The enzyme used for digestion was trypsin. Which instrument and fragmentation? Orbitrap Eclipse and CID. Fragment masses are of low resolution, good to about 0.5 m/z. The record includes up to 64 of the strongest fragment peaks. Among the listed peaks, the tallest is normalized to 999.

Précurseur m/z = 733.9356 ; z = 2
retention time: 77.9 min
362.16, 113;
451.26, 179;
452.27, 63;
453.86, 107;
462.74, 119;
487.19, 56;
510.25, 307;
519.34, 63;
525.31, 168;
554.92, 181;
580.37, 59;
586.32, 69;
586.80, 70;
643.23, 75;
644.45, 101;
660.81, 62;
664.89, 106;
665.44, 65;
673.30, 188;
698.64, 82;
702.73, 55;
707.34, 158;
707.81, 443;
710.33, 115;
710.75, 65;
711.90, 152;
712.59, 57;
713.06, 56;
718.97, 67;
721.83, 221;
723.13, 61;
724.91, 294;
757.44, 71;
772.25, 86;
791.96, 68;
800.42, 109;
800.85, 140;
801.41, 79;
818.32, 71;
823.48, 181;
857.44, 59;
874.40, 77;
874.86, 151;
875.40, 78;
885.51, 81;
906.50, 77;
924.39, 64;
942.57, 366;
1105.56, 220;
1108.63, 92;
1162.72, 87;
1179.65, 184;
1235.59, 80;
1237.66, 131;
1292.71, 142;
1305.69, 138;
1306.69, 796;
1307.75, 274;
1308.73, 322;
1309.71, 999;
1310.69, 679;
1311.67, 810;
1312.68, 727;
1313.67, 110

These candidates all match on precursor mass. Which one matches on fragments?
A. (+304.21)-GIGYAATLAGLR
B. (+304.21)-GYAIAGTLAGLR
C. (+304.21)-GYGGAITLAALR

It is C, (+304.21)-GYGGAITLAALR.

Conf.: 99%
Annotated peaks: y10 at 942.57; prec-H2O 2+ at 724.91; y11 at 1105.56; b10 at 1179.65; b6 at 823.48; b2 at 525.31; b11 at 1292.71; b5 at 710.33; b1 at 362.16; y6 at 644.45; b9 at 1108.63; y9 at 885.51; b7-H2O at 906.50; y7 at 757.44; b7 at 924.39